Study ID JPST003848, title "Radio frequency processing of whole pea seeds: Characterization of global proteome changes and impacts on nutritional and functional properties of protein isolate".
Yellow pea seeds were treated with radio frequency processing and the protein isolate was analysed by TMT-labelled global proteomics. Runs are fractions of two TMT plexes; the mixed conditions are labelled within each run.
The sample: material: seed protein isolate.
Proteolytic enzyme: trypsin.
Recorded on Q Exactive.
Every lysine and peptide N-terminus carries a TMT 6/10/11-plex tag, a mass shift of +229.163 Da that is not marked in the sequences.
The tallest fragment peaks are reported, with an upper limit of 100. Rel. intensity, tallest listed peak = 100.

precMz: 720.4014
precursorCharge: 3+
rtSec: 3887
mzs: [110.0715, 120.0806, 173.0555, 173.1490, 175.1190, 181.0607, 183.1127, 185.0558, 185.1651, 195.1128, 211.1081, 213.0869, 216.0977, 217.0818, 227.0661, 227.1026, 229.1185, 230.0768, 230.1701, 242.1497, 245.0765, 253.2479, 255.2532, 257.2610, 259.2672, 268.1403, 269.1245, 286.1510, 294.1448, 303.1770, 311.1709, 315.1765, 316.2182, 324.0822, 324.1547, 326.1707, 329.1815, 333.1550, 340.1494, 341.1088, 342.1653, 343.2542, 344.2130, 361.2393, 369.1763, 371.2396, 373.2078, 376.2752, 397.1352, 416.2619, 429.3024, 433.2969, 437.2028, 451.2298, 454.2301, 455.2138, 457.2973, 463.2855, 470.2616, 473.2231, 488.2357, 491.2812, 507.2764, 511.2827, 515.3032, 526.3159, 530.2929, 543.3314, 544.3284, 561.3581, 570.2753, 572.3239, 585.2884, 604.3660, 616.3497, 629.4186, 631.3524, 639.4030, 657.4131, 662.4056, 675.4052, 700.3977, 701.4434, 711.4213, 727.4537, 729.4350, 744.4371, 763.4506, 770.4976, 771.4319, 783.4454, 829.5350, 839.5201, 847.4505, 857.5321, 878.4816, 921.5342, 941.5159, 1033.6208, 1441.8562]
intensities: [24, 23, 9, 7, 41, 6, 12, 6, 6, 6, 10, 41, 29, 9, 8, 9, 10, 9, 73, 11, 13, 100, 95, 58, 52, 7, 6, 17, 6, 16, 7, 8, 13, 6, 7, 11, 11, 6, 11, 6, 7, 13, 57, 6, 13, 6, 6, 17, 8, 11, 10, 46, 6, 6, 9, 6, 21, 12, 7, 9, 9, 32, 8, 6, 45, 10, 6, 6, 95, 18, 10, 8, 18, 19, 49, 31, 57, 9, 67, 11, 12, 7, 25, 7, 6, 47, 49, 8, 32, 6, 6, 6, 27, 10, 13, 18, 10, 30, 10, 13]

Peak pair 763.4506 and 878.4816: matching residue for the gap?
The gap equals 115.0310 and corresponds to aspartate (D), which has a residue mass of 115.0269.

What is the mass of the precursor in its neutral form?
Multiplying (m/z − 1.00728) by 3 gives a neutral mass of 2158.182 Da.

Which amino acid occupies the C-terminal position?
K = lysine.

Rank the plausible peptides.
IGDTIPDLQVDTTQGK
Match confidence: 99%

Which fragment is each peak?
544.3284: y3-NH3, 230.1701: cleaved tag, 616.3497: b4, 729.4350: b5, 433.2969: y2, 515.3032: b3, 941.5159: b7, 701.4434: a5, 561.3581: y3, 878.4816: y6, 376.2752: y1, 343.2542: b1, 326.1707: int. IPD, 662.4056: y4, 454.2301: int. PDLQ, 763.4506: y5, 711.4213: b5-H2O

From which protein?
thioredoxin-dependent peroxiredoxin (KIW84_072235, A0A9D4ZWX1, Pisum sativum), residues 16 to 31.